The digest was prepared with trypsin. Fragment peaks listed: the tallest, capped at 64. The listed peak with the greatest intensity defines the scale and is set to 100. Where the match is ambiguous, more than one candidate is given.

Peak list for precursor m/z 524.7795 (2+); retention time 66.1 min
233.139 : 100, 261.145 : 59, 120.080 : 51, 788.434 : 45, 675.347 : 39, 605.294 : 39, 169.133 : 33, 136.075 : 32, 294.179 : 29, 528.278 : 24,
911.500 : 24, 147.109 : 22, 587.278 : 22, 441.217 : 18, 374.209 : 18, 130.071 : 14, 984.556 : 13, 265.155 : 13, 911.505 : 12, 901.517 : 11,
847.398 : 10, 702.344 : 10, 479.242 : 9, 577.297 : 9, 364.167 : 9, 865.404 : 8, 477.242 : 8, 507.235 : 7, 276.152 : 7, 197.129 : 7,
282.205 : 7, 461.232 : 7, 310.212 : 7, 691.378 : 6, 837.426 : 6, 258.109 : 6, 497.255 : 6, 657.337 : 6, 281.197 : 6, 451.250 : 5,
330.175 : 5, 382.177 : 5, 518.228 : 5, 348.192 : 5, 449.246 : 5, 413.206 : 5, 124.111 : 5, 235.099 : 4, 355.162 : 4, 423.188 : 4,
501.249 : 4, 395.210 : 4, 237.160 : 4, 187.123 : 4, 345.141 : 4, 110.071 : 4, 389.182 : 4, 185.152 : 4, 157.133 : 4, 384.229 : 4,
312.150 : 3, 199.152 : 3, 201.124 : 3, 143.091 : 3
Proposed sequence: M(ox)LLFSFFK (almost certain, 99%)
Modified residues: oxidation on M1
Formula: C53H77N9O11S
Calculated monoisotopic mass: 1047.5463 Da
Share of listed intensity explained: 30%
Cleavages seen: 5 of 7
Measured neutral mass: 1047.544 Da
Residues whose order the peaks leave open: S5-F6, F7-K8
Fragment ions:
* 120.080 = imm F
* 788.434 = y6
* 675.347 = y5
* 294.179 = y2
* 528.278 = y4
* 374.209 = b3
* 901.517 = y7
* 364.167 = internal FSF-18
* 197.129 = b2-64
* 310.212 = b3-64
* 691.378 = b6-64
* 657.337 = y5-18
* 382.177 = internal FSF
* 348.192 = internal LFS